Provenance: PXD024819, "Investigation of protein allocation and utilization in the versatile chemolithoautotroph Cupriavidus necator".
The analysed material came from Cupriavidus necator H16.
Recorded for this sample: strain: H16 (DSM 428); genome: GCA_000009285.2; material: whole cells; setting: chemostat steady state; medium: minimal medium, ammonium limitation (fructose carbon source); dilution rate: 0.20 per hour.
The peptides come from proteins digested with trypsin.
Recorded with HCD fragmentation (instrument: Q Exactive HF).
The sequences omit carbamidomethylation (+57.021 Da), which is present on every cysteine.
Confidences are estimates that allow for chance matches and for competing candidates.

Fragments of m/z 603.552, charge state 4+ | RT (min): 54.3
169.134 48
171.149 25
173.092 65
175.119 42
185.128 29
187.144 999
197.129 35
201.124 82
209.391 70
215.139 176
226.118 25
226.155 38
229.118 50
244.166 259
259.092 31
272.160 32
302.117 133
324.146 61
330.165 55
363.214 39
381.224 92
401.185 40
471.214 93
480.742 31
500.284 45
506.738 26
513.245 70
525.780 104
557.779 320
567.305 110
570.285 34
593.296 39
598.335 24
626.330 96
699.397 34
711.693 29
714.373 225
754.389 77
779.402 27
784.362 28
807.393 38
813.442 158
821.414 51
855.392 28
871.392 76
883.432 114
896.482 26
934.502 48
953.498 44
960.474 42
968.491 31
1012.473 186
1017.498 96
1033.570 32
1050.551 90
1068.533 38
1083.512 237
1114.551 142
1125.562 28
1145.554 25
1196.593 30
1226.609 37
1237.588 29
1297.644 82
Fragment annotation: {"y2 +PK": 244.166, "y3 +H": 381.224, "y4 +W": 567.305, "y5 +F": 714.373, "y6 +V": 813.442, "y7 +M(+15.99)": 960.474, "y7 2+": 480.742, "y8 +G": 1017.498, "y9 +P": 1114.551, "y9 2+": 557.779, "y10 2+ +A": 593.296, "b2 +TL": 215.139, "b3 +D": 330.165, "b10": 1226.609, "b11 +A": 1297.644, "y2-H2O": 226.155, "y3-H2O": 363.214, "y7-CH4SO": 896.482, "y8-CH4SO": 953.498, "y9-CH4SO": 1050.551, "y9-CH4SO 2+": 525.780, "b2-H2O": 197.129, "a2": 187.144, "internal LD-CO": 201.124, "internal APG": 226.118, "internal LD": 229.118, "internal EE": 259.092, "internal PGM(+15.99)": 302.117, "internal WH": 324.146, "internal PGM(+15.99)V": 401.185, "internal FWH": 471.214, "internal DLFH": 513.245, "internal VFWH": 570.285}
Plausible peptides:
1. TLDLFHLQEEAPGM(+15.99)VFWHPK (almost certain)
Chemical formula: C113H163N27O30S
Share of listed intensity explained: 70%
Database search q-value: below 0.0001
Protein match: Threonine--tRNA ligase (thrS, Q0KBZ3)
Position in protein: 249-268
Species: Cupriavidus necator
Observed mass: 2410.179 Da
Order not shown by the fragments: T1-L2, L4-E10, P19-K20